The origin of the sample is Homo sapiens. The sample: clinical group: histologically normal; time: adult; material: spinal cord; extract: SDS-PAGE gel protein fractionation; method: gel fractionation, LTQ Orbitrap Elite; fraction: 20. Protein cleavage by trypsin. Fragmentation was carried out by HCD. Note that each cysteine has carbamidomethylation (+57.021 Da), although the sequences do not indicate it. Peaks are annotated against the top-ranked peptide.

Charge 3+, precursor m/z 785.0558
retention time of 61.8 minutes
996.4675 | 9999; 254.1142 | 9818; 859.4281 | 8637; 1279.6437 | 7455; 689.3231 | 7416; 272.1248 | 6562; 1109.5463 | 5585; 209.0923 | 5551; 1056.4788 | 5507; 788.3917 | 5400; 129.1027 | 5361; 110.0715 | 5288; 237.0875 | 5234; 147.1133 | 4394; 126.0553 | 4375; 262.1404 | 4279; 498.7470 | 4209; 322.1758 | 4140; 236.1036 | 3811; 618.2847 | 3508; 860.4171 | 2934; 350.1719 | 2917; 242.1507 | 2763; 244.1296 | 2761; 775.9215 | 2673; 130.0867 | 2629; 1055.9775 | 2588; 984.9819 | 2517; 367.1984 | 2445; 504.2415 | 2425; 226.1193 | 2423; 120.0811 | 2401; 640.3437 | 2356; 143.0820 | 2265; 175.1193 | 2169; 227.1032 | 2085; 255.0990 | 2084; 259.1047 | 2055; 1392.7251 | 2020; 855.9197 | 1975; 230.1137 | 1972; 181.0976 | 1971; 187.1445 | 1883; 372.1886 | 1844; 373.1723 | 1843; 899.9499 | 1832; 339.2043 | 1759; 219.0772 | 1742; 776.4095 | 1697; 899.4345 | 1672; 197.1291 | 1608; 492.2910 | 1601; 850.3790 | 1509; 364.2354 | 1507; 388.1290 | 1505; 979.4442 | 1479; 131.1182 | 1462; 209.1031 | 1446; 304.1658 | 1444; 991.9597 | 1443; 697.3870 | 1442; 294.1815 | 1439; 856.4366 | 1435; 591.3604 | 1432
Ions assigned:
m/z 147.1133: y1 +K
m/z 262.1404: y2 +D
m/z 504.2415: y4 +NQ
m/z 618.2847: y5 +N
m/z 689.3231: y6 +A
m/z 788.3917: y7 +V
m/z 859.4281: y8 +A
m/z 498.7470: y9(2+) +H
m/z 640.3437: y12(2+) +GLI
m/z 775.9215: y15(2+) +GTI
m/z 984.9819: y19(2+)
m/z 272.1248: b2 +(+42.01)-QT
m/z 129.1027: y1-H2O
m/z 130.0867: y1-NH3
m/z 372.1886: y3-H2O
m/z 373.1723: y3-NH3
m/z 254.1142: b2-H2O
m/z 255.0990: b2-NH3
m/z 367.1984: b3-H2O
m/z 1056.4788: b10-H2O
m/z 143.0820: a1
m/z 244.1296: a2
m/z 209.1031: HA internal
m/z 242.1507: AVA internal
m/z 259.1047: GNS internal
m/z 364.2354: LIH internal
m/z 110.0715: imm(H)
Possible identities:
1) (+42.01)-QTIGNSCGTIGLIHAVANNQDK, high, 99%
Elemental formula: C97H161N31O35S
Calculated mass: 2352.1492 Da
Mass error: -1.5 ppm
Organism: Homo sapiens
Residues whose order the peaks leave open: Q1-T2, G4-C7, G8-I10, G11-I13, N19-Q20